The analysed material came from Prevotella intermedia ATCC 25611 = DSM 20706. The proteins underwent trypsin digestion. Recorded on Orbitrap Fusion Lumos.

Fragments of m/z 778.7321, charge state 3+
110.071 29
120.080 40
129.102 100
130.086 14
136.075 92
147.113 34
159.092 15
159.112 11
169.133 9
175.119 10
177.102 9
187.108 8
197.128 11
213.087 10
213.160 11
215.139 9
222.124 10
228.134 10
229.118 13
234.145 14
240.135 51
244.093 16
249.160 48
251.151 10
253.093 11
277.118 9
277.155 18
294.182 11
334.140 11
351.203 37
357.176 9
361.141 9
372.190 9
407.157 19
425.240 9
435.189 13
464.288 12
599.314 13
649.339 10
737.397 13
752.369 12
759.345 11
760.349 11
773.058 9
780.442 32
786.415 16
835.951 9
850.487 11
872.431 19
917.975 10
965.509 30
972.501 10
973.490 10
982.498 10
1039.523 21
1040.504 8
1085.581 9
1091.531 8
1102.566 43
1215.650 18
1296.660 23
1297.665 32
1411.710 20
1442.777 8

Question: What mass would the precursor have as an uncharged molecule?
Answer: Result 2333.174 Da; calc: (m/z − 1.00728) × 3.

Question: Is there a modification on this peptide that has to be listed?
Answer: Nope.

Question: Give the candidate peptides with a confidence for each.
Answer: EKNEYVENILHDISWLGFK, probability 99%

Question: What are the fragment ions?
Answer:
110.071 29 immonium H
120.080 40 immonium F
129.102 100 y1-H2O
130.086 14 y1-NH3
136.075 92 immonium Y
147.113 34 y1
159.092 15 immonium W
159.112 11 n/a
169.133 9 n/a
175.119 10 n/a
177.102 9 n/a
187.108 8 n/a
197.128 11 n/a
213.087 10 n/a
213.160 11 n/a
215.139 9 n/a
222.124 10 n/a
228.134 10 int NI
229.118 13 int VE
234.145 14 n/a
240.135 51 b2-H2O
244.093 16 int NE
249.160 48 n/a
251.151 10 int LH
253.093 11 int HD
277.118 9 n/a
277.155 18 y2-NH3
294.182 11 y2
334.140 11 n/a
351.203 37 y3
357.176 9 int ENI
361.141 9 n/a
372.190 9 b3
407.157 19 int NEY
425.240 9 n/a
435.189 13 n/a
464.288 12 y4
599.314 13 n/a
649.339 10 n/a
737.397 13 y6
752.369 12 n/a
759.345 11 n/a
760.349 11 n/a
773.058 9 prec-NH3 3+
780.442 32 n/a
786.415 16 y13 2+
835.951 9 y14 2+
850.487 11 y7
872.431 19 n/a
917.975 10 n/a
965.509 30 y8
972.501 10 n/a
973.490 10 y16-NH3 2+
982.498 10 n/a
1039.523 21 n/a
1040.504 8 n/a
1085.581 9 n/a
1091.531 8 n/a
1102.566 43 y9
1215.650 18 y10
1296.660 23 n/a
1297.665 32 n/a
1411.710 20 n/a
1442.777 8 y12
Further peaks fit a co-eluting peptide: YLTGFEVLNPDLVIC[Carbamidomethyl]HLDSK [z=3] - 234.15 -> y2; 599.31 -> y5; 759.35 -> y6; 872.43 -> y7; 1296.66 -> y11